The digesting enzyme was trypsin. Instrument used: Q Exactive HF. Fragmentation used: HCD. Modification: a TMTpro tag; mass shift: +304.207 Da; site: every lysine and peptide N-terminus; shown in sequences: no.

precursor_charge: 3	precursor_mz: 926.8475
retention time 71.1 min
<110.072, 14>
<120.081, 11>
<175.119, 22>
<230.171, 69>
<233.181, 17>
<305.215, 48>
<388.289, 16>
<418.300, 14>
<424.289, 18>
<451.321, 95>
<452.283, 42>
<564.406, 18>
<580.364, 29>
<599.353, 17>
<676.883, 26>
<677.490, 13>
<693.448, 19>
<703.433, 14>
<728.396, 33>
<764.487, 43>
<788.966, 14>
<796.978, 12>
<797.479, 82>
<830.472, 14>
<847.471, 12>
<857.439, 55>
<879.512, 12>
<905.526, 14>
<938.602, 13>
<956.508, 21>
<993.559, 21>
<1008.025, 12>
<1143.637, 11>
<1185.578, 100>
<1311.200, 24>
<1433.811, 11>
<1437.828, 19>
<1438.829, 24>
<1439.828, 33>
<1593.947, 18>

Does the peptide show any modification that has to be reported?
No, none.

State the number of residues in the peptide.
The peptide is 16 residues long.

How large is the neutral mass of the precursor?
Multiplying (m/z − 1.00728) by 3 gives a neutral mass of 2777.521 Da.

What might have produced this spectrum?
1) FFEEVNDPAKNDALEK (0.99)

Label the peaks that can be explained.
Imm-F at 120.081, intact tag at 305.215, a1 at 424.289, y1 at 451.321, b1 at 452.283, y2 at 580.364, b2 at 599.353, y3 at 693.448, b3 at 728.396, y4 at 764.487, y9-NH3 2+ at 788.966, y9 2+ at 797.479, int. PAKND at 830.472, b4 at 857.439, y5 at 879.512, b5 at 956.508, y6 at 993.559, b12 2+ at 1008.025, b7 at 1185.578, y9 at 1593.947

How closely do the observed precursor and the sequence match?
Using the theoretical m/z of 926.8425, one obtains an error of +5.4 ppm.